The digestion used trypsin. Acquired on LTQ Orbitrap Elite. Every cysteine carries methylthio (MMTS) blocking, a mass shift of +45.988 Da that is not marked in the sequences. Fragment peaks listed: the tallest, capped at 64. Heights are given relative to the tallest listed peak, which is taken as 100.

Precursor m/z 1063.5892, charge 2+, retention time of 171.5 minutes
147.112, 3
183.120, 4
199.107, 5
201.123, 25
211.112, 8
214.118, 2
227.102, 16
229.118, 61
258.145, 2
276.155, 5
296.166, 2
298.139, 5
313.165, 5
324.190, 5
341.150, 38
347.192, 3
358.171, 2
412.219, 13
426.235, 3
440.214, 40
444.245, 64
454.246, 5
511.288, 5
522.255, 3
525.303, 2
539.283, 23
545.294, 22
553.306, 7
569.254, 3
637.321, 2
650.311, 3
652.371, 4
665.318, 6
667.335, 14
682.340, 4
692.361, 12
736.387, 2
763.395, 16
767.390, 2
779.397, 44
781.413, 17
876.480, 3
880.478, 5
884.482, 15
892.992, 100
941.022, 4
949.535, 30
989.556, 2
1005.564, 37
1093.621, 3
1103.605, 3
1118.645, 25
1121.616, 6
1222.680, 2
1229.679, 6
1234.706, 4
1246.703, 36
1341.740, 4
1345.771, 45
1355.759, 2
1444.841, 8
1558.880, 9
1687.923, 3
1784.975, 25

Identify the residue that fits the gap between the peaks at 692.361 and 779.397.
Spacing 87.036 -> serine (S), residue mass 87.032.

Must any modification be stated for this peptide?
Negative.

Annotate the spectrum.
- y1, 147.112
- internal TP, 199.107
- a2, 201.123
- internal NV, 214.118
- internal PE, 227.102
- b2, 229.118
- y2-H2O, 258.145
- y2, 276.155
- internal PAE, 298.139
- b3-H2O, 324.190
- y3, 347.192
- y4-H2O, 426.235
- internal PENV, 440.214
- y4, 444.245
- internal PENVV, 539.283
- y5, 545.294
- b6-NH3, 665.318
- b6, 682.340
- y6, 692.361
- b7-H2O, 763.395
- y7, 779.397
- b7, 781.413
- b8, 880.478
- y16-NH3²⁺, 884.482
- y16²⁺, 892.992
- y17-NH3²⁺, 941.022
- y17²⁺, 949.535
- y9, 1005.564
- a10, 1093.621
- b10-H2O, 1103.605
- y10, 1118.645
- b10, 1121.616
- y11-NH3, 1229.679
- b11, 1234.706
- y11, 1246.703
- y12, 1345.771
- y13, 1444.841
- y14, 1558.880
- y15, 1687.923
- y16, 1784.975

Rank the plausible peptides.
EVLPENVVQLILSFTPAEK - 0.99

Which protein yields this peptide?
Fatty-acid and retinol-binding protein 1 (Q962H2), residues 31 to 49 (shared; other genes: 1).

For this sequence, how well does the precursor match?
With a calculated m/z of 1063.5908, the error comes to -1.5 ppm.